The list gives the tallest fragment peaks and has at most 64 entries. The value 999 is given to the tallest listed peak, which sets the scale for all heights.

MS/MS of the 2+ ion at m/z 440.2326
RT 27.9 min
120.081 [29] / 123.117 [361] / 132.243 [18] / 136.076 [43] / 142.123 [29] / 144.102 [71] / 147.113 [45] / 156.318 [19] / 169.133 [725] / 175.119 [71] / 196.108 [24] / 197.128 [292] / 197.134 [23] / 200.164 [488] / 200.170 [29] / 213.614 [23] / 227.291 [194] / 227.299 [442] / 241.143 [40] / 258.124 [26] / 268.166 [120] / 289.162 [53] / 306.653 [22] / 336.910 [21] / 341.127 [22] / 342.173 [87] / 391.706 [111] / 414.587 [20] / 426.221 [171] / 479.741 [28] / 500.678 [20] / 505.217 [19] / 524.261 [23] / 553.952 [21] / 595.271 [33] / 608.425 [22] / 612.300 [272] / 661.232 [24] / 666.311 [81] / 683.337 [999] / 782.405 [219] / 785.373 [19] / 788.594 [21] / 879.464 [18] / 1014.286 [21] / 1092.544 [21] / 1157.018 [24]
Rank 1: PVAWHNR (prob. 99%)
Modifications: none; Molecular formula: C40H58N14O9; Calculated monoisotopic mass: 878.4511 Da; Precursor mass error: -0.5 ppm; Specificity: one end was not made by the enzyme; Order not fixed by the main ion series: none
Assignments: 169.133: a2; 175.119: y1; 197.128: b2; 258.124: AW internal; 268.166: b3; 289.162: y2; 306.653: y4(2+); 342.173: y5(2+); 391.706: y6(2+); 426.221: y3; 595.271: y4-NH3; 612.300: y4; 666.311: y5-NH3; 683.337: y5; 782.405: y6; 879.464: parent

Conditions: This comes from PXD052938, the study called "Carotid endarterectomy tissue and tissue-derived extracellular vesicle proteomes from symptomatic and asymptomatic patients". The sample was sourced from Homo sapiens. Carotid endarterectomy specimens from symptomatic and asymptomatic patients were dissected into the maximally diseased plaque zone and adjacent marginal zones. Extracellular vesicles were isolated from each region and profiled by label-free proteomics alongside a subset of intact tissues. The aim is to see how the plaque vesicle proteome differs by symptom status and tissue region. Proteins were subjected to digestion with trypsin. Data were collected with HCD fragmentation on Orbitrap Exploris 480.